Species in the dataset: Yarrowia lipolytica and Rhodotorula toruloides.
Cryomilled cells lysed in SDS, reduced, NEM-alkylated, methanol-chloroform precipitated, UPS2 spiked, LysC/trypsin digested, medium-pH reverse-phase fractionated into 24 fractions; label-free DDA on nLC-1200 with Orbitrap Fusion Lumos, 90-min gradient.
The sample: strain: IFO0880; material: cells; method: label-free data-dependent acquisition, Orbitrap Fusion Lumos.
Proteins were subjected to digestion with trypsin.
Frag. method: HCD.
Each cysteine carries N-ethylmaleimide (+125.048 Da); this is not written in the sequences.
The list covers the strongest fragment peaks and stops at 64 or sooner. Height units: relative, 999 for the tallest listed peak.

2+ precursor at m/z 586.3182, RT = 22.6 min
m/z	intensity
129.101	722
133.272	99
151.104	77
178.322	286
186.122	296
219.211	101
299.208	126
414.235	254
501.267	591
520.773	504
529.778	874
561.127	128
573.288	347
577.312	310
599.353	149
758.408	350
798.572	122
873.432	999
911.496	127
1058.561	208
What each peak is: 573.288 is y5+ | 758.408 is y7+ | 873.432 is y8+ | 501.267 is y9++ | 529.778 is y10++ | 299.208 is b3+ | 414.235 is b4+ | 599.353 is b6+ | 911.496 is b9+ | 520.773 is b10++ | 577.312 is p-H2O++ | 186.122 is int. GK
Call: IGKDGKPSQEL
How sure: 99%
Calculated mass: 1170.6245 Da | Precursor mass error: -2.2 ppm | Bonds covered: 7 of 10 | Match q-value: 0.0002 | Residues whose order the peaks leave open: G5-K6, P7-Q9